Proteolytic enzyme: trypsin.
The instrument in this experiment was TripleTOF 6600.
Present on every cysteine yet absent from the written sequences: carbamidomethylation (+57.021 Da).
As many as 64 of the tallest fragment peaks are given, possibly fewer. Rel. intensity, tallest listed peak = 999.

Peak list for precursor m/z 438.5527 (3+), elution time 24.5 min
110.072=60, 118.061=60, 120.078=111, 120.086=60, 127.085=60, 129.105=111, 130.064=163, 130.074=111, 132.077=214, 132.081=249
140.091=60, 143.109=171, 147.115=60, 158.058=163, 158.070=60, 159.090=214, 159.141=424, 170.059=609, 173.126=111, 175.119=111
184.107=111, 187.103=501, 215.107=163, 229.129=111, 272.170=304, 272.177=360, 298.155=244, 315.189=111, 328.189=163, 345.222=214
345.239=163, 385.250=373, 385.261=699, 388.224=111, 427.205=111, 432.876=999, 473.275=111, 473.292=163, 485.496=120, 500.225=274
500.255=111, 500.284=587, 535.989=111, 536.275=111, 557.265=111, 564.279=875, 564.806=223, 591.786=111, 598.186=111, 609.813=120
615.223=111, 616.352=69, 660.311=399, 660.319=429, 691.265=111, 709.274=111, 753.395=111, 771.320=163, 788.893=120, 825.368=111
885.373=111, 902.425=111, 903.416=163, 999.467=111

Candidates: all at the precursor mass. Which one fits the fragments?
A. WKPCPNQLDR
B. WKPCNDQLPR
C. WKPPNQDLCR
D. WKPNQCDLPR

D

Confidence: secure, 99%
Peak identities: 432.88 is prec-NH3^3; 564.28 is y9^2; 385.26 is y3; 500.28 is y4; 660.31 is y5; 272.17 is y2; 500.23 is y8^2; 298.16 is b2-NH3; 159.09 is imm W; 771.32 is y6-NH3; 175.12 is y1; 315.19 is b2; 615.22 is int PNQCD; 885.37 is y7-NH3; 902.43 is y7; 999.47 is y8